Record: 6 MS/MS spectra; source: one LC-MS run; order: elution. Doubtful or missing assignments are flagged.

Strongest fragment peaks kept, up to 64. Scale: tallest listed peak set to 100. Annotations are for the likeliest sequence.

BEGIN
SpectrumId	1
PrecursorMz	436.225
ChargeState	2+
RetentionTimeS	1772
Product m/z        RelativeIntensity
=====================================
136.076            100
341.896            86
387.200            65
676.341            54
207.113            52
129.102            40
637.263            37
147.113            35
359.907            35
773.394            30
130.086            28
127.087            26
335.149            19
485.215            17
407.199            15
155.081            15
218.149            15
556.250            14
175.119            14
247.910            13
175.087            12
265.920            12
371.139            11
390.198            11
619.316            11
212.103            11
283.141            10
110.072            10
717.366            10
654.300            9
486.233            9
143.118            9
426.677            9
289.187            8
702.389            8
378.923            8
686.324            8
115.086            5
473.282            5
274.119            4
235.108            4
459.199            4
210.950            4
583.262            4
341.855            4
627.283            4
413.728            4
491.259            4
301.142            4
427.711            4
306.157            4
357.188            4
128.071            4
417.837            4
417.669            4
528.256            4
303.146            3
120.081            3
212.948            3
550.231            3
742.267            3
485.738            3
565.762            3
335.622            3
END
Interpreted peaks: no ion series assigned
Suggested sequence: unassigned

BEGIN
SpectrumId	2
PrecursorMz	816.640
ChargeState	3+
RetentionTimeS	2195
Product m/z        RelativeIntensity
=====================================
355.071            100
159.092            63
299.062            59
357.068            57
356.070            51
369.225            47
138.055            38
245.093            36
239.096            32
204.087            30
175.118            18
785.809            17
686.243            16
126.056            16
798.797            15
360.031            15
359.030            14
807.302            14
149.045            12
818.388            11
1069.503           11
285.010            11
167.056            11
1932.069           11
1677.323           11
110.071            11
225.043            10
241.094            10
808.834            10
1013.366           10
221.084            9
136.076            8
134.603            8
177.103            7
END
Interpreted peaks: no ion series assigned
Suggested sequence: no peptide assigned

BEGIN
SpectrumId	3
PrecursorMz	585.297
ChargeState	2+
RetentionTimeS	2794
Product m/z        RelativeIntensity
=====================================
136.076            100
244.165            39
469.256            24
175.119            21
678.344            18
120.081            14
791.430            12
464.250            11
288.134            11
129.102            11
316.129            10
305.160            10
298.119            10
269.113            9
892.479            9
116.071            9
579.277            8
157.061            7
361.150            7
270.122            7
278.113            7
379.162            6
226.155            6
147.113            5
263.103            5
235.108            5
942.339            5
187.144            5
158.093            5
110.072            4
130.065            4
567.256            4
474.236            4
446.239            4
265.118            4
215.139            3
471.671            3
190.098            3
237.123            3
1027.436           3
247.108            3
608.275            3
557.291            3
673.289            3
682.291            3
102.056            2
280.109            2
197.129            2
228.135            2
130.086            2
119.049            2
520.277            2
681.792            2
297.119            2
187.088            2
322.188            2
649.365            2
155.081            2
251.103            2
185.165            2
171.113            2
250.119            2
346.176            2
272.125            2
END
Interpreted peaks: y1 = 175.119, y6 = 678.344, y7 = 791.430, b2 = 235.108, b4 = 379.162, b6 = 579.277, y1-NH3 = 158.093, b4-H2O = 361.150, b5-H2O = 474.236, imm(E) = 102.056, imm(F) = 120.081
Suggested sequence: SFSGLSISSER (tentative)

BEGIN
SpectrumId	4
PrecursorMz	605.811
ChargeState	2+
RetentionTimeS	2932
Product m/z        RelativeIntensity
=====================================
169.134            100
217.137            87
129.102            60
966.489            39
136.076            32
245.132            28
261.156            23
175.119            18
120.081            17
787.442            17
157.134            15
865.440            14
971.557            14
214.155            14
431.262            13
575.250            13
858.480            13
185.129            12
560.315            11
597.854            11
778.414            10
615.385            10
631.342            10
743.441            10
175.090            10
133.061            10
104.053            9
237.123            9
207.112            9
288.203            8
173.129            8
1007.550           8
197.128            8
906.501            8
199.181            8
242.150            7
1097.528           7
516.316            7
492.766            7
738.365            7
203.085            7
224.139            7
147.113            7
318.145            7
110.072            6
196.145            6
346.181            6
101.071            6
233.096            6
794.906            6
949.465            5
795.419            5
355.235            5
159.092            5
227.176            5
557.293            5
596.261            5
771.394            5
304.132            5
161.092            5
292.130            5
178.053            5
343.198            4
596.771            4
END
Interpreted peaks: no ion series assigned
Suggested sequence: none found

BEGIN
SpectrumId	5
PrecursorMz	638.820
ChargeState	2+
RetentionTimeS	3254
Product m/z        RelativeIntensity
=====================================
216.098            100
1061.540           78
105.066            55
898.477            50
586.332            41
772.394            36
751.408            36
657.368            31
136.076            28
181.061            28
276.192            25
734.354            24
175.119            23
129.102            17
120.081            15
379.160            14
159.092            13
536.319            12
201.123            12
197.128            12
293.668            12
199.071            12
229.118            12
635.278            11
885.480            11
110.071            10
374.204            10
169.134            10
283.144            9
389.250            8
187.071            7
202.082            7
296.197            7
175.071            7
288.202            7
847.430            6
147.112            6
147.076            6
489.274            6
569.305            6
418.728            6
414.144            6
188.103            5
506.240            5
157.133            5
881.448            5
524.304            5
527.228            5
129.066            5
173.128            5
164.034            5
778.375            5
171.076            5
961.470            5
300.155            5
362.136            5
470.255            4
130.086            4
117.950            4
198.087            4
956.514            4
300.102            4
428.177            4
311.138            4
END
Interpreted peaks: no ion series assigned
Suggested sequence: none found

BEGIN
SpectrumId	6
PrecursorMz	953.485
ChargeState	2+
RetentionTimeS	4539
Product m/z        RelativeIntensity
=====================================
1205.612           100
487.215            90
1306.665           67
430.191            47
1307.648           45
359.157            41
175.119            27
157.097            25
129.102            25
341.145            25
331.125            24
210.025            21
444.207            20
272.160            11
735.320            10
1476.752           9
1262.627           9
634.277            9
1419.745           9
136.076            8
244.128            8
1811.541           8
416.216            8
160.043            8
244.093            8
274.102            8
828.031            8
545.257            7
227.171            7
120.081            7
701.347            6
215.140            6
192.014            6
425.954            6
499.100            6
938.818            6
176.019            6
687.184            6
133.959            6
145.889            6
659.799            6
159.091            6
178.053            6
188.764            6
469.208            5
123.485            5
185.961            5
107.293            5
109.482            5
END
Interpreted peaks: no ion series assigned
Suggested sequence: unidentified

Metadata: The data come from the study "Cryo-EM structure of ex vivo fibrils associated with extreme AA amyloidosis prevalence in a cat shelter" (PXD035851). Source organism: Felis catus. Kidney amyloid fibrils extracted by collagenase digestion, Tris-EDTA homogenisation and water extraction; urea/DTT solubilised, alkylated, trypsin digested, C18 cleanup; nanoLC C18 70 min gradient, Q Exactive positive mode, top-10 HCD DDA. Proteins were subjected to digestion with trypsin. The instrument was Q Exactive, and the fragmentation method was HCD.